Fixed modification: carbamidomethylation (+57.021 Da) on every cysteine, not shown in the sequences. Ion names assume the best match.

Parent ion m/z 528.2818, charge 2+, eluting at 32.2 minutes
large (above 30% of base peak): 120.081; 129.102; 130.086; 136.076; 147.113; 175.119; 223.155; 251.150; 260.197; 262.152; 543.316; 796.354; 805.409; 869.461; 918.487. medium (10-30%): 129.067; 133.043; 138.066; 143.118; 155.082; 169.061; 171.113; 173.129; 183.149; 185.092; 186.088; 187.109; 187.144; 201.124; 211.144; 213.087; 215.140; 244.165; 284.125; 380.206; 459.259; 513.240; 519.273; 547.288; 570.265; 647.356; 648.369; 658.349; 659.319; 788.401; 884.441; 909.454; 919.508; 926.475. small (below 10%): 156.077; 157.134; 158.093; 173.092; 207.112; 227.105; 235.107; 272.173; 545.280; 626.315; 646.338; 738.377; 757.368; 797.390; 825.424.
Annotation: y1 +K = 147.113, y2 +L = 260.197, y5 +GPE = 543.316, y6 +D = 658.349, y7 +F = 805.409, y8 +L = 918.487, b2 +HL = 251.150, b4 +FD = 513.240, b5 +G = 570.265, b7 +PE = 796.354, b8 +L = 909.454, y1-18 = 129.102, y1-17 = 130.086, b3-18 = 380.206, a2 = 223.155, parent-18^2 = 519.273, GP internal = 155.082, GPE internal = 284.125, F immonium = 120.081
Rank 1: HLFDGPELK (prob. 99%)
PTMs: none
Matched intensity: 49%

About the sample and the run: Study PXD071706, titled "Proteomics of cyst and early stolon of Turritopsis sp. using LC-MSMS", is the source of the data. The sample: organism: Turritopsis sp; material: early stolon; treatment: mechanical injury. The proteins underwent trypsin digestion. The instrument in this experiment was LTQ Orbitrap; ions were fragmented by HCD.